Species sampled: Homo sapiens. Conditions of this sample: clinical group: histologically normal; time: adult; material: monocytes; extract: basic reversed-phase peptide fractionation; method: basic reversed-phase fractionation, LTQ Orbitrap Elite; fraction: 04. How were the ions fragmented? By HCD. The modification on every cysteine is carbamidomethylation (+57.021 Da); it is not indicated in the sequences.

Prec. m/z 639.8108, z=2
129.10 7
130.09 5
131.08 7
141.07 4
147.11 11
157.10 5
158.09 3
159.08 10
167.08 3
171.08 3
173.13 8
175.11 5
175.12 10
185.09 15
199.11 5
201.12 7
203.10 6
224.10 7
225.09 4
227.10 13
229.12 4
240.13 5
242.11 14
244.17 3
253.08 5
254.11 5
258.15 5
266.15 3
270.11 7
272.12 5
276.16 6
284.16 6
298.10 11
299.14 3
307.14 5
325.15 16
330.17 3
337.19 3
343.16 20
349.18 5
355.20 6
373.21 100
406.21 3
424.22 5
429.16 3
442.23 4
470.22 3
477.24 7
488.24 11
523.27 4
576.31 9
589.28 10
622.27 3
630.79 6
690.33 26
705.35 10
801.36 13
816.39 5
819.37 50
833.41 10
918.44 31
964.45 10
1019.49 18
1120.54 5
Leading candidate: ASTTVETTDPEK [90%]
PTMs: none
Elemental formula: C52H87N13O24
Calculated monoisotopic mass: 1277.5987 Da
Error: +6.5 ppm
Matched intensity: 70%
Bonds covered: 10 of 11
Organism: Homo sapiens
Annotation: 373.21 is y3, 819.37 is y7, 918.44 is y8, 690.33 is b7, 343.16 is b4-H2O, 1019.49 is y9, 185.09 is int. TT-H2O, 242.11 is b3-H2O, 227.10 is int. PE, 801.36 is y7-H2O, 488.24 is y4, 147.11 is y1, 589.28 is b6, 159.08 is b2, 173.13 is int. TV-CO, 129.10 is y1-H2O, 131.08 is a2, 201.12 is int. TV, 203.10 is int. TT, 276.16 is y2, 355.20 is y3-H2O, 175.11 is int. TT-CO, 1120.54 is y10, 130.09 is y1-NH3, 258.15 is y2-H2O, 199.11 is int. PE-CO, 141.07 is b2-H2O, 442.23 is b5-H2O, 229.12 is int. VE, 330.17 is int. TVE, 470.22 is y4-H2O